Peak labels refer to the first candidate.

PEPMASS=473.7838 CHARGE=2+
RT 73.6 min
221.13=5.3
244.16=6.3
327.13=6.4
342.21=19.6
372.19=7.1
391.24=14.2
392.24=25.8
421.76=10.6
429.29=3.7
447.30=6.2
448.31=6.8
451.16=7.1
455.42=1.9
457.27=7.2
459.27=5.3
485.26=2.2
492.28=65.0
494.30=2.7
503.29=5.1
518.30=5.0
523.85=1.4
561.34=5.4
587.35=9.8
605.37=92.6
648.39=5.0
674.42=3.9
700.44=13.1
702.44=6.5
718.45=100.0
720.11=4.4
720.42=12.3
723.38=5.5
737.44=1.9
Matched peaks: 244.16 -> y2 +PK, 391.24 -> y3 +F, 492.28 -> y4 +T, 605.37 -> y5 +L, 718.45 -> y6 +L, 342.21 -> b3 +DLL, 587.35 -> y5-H2O, 700.44 -> y6-H2O
Possible identities:
1. DLLLTFPK [very strong]
PTMs: none
Chemical formula: C46H75N9O12
Theoretical neutral mass: 945.5535 Da
Precursor error: -0.5 ppm
Explained intensity: 67%
Backbone bonds with an ion: 5 of 7
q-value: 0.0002
From protein: Restriction modification system DNA specificity domain protein (Fjoh_4394, A5FBL2)
Organism: Flavobacterium johnsoniae
Measured neutral mass: 945.553 Da

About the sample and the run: Species of origin: Flavobacterium johnsoniae. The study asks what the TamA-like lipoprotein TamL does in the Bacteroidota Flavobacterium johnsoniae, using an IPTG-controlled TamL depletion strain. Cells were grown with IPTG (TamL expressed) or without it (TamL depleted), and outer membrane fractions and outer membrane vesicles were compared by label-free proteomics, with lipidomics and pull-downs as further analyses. Recorded for this sample: medium: CYE medium. Cleaved with trypsin. MS instrument: timsTOF Pro.